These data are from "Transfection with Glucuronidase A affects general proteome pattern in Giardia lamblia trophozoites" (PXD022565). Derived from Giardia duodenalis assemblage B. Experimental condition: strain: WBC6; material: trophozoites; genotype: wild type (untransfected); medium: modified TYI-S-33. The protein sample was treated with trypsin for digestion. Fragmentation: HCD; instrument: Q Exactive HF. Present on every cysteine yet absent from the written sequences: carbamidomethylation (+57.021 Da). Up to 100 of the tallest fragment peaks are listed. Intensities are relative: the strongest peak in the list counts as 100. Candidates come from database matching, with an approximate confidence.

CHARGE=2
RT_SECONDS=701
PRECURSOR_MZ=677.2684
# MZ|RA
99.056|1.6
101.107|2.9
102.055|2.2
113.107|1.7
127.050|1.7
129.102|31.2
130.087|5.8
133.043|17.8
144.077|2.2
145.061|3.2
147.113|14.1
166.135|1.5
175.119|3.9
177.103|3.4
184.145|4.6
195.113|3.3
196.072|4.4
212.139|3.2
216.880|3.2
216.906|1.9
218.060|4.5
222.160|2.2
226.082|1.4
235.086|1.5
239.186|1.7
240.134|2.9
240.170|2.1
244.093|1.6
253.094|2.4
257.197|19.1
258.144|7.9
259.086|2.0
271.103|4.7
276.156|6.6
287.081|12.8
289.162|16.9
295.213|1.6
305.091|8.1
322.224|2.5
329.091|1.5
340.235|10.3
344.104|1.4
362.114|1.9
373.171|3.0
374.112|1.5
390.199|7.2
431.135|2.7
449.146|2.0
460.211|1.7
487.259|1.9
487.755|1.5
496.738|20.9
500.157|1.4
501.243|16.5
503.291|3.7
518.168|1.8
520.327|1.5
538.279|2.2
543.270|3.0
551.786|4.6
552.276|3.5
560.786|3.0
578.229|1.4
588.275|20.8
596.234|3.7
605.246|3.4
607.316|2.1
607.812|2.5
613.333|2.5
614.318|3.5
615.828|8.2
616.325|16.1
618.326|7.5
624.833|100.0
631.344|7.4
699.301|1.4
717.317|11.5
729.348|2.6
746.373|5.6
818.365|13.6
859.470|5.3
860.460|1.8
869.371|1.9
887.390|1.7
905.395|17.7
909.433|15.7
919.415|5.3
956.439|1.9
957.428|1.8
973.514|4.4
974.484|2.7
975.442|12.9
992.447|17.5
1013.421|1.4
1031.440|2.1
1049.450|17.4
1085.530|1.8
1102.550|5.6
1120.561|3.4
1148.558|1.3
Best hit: GSCGSSTESPDNR
Estimated probability: 99%
Modifications: only the fixed ones; Chemical formula: C49H80N18O25S; Precursor error: -3.0 ppm; Intensity explained: 29%; Bond coverage: 10 of 12; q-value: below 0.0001; Taxon: Giardia duodenalis
Explained peaks:
mz,ion
175.12,y1
289.16,y2
501.24,y4
588.28,y5
717.32,y6
818.37,y7
905.40,y8
1049.45,y10
605.25,y11++
145.06,b2
305.09,b3
362.11,b4
449.15,b5
699.30,y6-H2O
887.39,y8-H2O
1031.44,y10-H2O
596.23,y11-H2O++
127.05,b2-H2O
287.08,b3-H2O
344.10,b4-H2O
431.14,b5-H2O
518.17,b6-H2O
102.06,immonium E
133.04,immonium C(cam)